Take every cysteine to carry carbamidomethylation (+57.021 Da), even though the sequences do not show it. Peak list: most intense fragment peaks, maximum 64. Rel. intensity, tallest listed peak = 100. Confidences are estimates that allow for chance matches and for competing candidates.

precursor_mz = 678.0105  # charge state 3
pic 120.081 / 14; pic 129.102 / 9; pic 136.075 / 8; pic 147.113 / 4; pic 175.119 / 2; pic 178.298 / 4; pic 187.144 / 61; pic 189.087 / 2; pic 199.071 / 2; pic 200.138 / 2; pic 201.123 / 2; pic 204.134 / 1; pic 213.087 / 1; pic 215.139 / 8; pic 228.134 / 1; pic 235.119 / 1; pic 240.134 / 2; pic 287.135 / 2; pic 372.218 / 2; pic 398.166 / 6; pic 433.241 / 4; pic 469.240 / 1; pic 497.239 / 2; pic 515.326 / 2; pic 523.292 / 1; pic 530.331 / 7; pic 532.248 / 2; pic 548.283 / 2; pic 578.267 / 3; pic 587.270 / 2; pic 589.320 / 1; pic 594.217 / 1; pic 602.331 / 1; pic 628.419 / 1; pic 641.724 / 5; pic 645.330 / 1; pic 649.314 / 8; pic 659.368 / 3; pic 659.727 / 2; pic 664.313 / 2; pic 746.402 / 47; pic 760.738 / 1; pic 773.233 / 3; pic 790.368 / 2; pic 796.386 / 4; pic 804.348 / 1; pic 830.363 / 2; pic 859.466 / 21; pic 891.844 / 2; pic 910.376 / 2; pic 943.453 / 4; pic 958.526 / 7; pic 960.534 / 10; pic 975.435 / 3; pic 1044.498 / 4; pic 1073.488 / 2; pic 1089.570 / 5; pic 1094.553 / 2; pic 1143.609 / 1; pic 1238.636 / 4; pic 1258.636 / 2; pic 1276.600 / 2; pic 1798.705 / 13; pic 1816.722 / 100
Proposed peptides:
- EKQSNQDLETLSEELIR, probability 0.99
Mods: none
Molecular formula: C84H142N24O34
Calculated monoisotopic mass: 2031.0120 Da
Precursor error: -1.2 ppm
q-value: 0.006
Species: Homo sapiens
Precursor neutral mass: 2031.010 Da
Assigned peaks:
ion	m/z
y6	746.402
y8	960.534
y4	530.331
y9	1089.570
b8	943.453
b10-H2O++	578.267
y5	659.368
b5	587.270
b2-H2O	240.134
y1	175.119
b7	830.363

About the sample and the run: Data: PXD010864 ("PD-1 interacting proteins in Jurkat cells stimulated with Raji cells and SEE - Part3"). Sample from Homo sapiens. Conditions of this sample: strain: Jurkat T cells with Raji B cells; material: cell lysate; extract: Strep-Tactin affinity purification of PD-1 complexes. The digest was prepared with trypsin. Measurements were performed with Orbitrap Fusion Lumos as the instrument. Fragment m/z values are singly charged equivalents where a charge could be assigned, and as recorded otherwise.